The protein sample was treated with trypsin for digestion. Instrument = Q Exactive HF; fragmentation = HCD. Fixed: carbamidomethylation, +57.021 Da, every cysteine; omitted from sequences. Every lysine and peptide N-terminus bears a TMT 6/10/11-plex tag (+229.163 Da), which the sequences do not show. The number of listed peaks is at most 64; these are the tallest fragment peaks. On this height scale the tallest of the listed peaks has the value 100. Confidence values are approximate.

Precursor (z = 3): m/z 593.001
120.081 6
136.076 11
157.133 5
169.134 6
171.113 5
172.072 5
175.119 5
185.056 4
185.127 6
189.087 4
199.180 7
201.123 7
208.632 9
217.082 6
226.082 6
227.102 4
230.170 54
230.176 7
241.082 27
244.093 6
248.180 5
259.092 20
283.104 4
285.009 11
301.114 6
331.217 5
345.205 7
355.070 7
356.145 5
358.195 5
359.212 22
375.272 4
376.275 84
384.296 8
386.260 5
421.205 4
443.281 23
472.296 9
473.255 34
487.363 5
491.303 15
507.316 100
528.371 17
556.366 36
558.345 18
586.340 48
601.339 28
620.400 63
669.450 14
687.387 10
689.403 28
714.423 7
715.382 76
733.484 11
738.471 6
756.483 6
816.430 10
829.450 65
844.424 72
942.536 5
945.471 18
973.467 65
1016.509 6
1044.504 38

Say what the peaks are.
157.133: int AI-CO, 185.127: int AI, 230.170: cleaved tag, 241.082: int EE-H2O, 259.092: int EE, 331.217: a1, 359.212: b1, 376.275: y1, 473.255: b2, 507.316: y2, 558.345: a3, 586.340: b3, 620.400: y3, 687.387: a4, 715.382: b4, 733.484: y4, 816.430: a5, 844.424: b5, 945.471: a6, 973.467: b6, 1016.509: a7, 1044.504: b7

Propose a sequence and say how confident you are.
ENLEEEAIIMK
Estimated probability: 0.99

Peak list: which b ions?
b1, b2, b3, b4, b5, b6 and b7.

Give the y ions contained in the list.
y1, y2, y3 and y4.

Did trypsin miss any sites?
Missed cleavages: none.

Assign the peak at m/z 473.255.
m/z 473.255, ion b2, the first 2 residues (EN), charge 1+.